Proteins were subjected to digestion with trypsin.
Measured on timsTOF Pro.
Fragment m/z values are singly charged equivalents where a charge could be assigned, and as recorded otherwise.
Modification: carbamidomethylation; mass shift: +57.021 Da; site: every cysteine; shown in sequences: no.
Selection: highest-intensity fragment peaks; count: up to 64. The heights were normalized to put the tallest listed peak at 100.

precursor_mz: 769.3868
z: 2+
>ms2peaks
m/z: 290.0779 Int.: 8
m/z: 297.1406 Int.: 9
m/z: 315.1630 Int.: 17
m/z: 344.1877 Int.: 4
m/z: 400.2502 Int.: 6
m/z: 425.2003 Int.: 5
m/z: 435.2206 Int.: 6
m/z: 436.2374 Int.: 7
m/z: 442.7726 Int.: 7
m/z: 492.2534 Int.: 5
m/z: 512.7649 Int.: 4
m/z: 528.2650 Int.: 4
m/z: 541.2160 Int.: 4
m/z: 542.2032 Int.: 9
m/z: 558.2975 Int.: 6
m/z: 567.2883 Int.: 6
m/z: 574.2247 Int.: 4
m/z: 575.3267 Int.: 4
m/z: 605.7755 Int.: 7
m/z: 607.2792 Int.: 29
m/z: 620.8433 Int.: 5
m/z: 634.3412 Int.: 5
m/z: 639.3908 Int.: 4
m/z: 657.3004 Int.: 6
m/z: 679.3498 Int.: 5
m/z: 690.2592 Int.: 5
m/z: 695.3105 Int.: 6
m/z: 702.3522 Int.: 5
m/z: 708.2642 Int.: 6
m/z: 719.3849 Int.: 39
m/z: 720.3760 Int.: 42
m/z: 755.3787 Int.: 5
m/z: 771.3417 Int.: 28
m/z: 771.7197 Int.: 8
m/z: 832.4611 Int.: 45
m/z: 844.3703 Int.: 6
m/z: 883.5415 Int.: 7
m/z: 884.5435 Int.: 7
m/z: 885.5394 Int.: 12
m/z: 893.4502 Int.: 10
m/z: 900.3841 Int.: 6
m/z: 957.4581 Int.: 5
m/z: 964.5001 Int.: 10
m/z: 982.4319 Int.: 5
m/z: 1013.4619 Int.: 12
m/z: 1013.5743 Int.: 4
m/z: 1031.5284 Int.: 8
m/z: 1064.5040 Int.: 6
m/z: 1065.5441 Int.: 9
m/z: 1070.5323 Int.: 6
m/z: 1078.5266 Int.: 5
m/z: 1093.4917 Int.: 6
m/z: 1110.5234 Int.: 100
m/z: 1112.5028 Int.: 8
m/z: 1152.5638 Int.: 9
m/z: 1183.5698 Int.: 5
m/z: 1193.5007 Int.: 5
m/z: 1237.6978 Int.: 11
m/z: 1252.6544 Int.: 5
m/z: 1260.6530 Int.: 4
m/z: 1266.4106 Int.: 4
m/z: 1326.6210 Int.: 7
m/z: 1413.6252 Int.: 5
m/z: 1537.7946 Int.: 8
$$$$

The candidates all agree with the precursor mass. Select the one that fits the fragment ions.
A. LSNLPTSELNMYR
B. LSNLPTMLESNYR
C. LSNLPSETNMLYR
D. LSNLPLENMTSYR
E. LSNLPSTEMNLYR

D

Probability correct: 99%
Identified fragments:
315.1630 → b3
657.3004 → y5
771.3417 → y6
900.3841 → y7
1013.4619 → y8
1093.4917 → y9-NH3
1110.5234 → y9
1183.5698 → b11-NH3